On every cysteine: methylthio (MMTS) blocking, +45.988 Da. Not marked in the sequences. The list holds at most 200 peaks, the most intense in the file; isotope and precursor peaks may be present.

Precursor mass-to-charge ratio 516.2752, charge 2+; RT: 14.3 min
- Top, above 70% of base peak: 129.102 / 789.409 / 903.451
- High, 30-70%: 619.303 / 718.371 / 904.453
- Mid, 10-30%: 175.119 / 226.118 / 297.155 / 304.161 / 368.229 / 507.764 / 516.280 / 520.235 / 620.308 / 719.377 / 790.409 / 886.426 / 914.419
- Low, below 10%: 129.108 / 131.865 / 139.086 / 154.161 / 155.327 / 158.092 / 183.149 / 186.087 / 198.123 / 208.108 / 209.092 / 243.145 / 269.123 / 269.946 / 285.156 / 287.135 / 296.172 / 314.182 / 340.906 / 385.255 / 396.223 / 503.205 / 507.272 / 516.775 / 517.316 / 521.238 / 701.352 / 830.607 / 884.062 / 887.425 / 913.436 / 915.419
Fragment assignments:
175.12  y1 +R
304.16  y2 +E
520.24  y4 +SE
619.30  y5 +V
718.37  y6 +V
789.41  y7 +A
903.45  y8 +N
243.15  b2 +KN
314.18  b3 +A
158.09  y1-NH3
287.14  y2-NH3
503.21  y4-NH3
701.35  y6-NH3
886.43  y8-NH3
226.12  b2-NH3
296.17  b3-H2O
297.16  b3-NH3
396.22  b4-NH3
198.12  b4-H2O++
507.27  prec-H2O++
507.76  prec-NH3++
516.28  prec++
186.09  int(NA)
285.16  int(NAV)
521.24  y4 iso1
620.31  y5 iso1
719.38  y6 iso1
790.41  y7 iso1
887.43  y8-NH3 iso1
904.45  y8 iso1
First choice: KNAVVSEER [secure, 99%]
Bond coverage: 7 of 8
Precursor neutral mass: 1030.536 Da
Residues whose order the peaks leave open: S6-E7

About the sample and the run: Sample origin: Marchantia polymorpha. Enzymatic digestion was performed using trypsin. Acquisition: HCD on Orbitrap Exploris 480.